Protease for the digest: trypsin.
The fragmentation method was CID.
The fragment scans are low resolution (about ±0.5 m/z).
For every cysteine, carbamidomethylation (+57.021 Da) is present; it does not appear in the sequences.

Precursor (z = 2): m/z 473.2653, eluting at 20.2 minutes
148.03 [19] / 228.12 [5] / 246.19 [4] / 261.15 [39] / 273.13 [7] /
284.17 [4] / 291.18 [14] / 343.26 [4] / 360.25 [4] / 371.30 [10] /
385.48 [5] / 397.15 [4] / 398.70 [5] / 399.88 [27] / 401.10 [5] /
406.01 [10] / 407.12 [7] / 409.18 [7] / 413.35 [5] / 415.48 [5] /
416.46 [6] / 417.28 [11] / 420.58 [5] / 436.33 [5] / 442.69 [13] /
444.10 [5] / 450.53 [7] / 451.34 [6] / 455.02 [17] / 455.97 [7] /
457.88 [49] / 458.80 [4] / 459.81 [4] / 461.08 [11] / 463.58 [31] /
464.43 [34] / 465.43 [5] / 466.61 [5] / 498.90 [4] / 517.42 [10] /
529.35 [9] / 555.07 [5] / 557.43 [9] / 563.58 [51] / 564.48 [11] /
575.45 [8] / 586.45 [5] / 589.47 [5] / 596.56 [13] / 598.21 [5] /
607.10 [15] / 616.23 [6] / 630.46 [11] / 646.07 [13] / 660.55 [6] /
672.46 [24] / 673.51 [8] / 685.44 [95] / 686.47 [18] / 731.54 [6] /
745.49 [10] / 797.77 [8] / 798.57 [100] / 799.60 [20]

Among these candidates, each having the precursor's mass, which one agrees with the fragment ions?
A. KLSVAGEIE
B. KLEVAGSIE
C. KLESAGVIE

Answer C: KLESAGVIE.

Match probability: 99%
Peak assignments: 798.57 -> b8+, 685.44 -> b7+, 261.15 -> y2+, 464.43 -> precursor-H2O++, 399.88 -> b8++, 799.60 -> b8+ iso1, 148.03 -> y1+, 686.47 -> b7+ iso1, 417.28 -> y4+, 371.30 -> b3+, 529.35 -> b5+, 575.45 -> y6+, 586.45 -> b6+, 360.25 -> y3+